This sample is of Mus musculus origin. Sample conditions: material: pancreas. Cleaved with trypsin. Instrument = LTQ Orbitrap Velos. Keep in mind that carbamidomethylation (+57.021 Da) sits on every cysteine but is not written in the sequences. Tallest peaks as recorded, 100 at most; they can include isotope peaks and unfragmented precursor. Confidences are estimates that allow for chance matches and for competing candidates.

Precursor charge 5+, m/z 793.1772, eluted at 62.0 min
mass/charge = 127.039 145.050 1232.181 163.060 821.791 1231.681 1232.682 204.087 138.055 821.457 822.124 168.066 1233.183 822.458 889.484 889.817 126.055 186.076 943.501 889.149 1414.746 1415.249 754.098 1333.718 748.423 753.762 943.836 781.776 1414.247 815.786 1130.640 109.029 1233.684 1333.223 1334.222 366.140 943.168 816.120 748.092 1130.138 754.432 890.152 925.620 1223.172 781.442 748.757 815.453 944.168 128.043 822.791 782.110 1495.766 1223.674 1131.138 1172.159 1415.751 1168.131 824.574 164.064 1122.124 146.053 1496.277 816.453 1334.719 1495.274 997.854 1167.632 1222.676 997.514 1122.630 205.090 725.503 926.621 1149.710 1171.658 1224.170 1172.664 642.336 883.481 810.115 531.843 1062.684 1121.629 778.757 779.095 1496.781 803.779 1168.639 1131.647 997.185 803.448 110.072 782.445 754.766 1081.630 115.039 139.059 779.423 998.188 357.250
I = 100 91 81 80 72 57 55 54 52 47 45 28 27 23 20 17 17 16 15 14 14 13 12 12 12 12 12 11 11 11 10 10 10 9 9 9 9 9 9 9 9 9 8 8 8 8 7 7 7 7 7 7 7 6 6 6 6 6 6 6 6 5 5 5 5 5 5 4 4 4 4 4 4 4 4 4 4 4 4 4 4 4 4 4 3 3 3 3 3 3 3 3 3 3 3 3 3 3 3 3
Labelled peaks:
110.07 imm H
138.06 HexNAc fragment
139.06 HexNAc fragment isotope
168.07 HexNAc-2H2O
186.08 HexNAc-H2O
204.09 HexNAc
205.09 HexNAc isotope
357.25 y3
366.14 HexHexNAc
531.84 y9^2
642.34 b5
725.50 y6
753.76 Y0^3
754.10 Y0^3 isotope
754.43 Y0^3 2nd isotope
754.77 Y0^3 3rd isotope
821.46 Y1^3
821.79 Y1^3 isotope
822.12 Y1^3 2nd isotope
822.46 Y1^3 3rd isotope
824.57 y7
889.15 Y2^3
889.48 Y2^3 isotope
889.82 Y2^3 2nd isotope
890.15 Y2^3 3rd isotope
925.62 y8
926.62 y8 isotope
943.17 Y3^3
943.50 Y3^3 isotope
943.84 Y3^3 2nd isotope
944.17 Y3^3 3rd isotope
997.19 Y4^3
997.51 Y4^3 isotope
997.85 Y4^3 2nd isotope
998.19 Y4^3 3rd isotope
1062.68 y9
1130.14 Y0^2
1130.64 Y0^2 isotope
1131.14 Y0^2 2nd isotope
1131.65 Y0^2 3rd isotope
1149.71 y10
1231.68 Y1^2
1232.18 Y1^2 isotope
1232.68 Y1^2 2nd isotope
1233.18 Y1^2 3rd isotope
1333.22 Y2^2
1333.72 Y2^2 isotope
1334.22 Y2^2 2nd isotope
1334.72 Y2^2 3rd isotope
1414.25 Y3^2
1414.75 Y3^2 isotope
1415.25 Y3^2 2nd isotope
1415.75 Y3^2 3rd isotope
1495.27 Y4^2
1495.77 Y4^2 isotope
1496.28 Y4^2 2nd isotope
1496.78 Y4^2 3rd isotope
Peptide candidates:
* WDRIAPASN[Glycan:HexNAc2Hex8]VSHTVVLRPLK: probable, 90%
Molecular formula: C166H273N33O77 | Precursor error: +0.9 ppm | Explained intensity: 64% | Backbone bonds with an ion: 7 of 19 | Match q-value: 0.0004 | From protein: Translocon-associated protein subunit beta (Ssr2, Q9CPW5) | Location: 80-99 | Taxon: Mus musculus | Order not fixed by the main ion series: W1-A5, P6-V10, V15-R17, P18-K20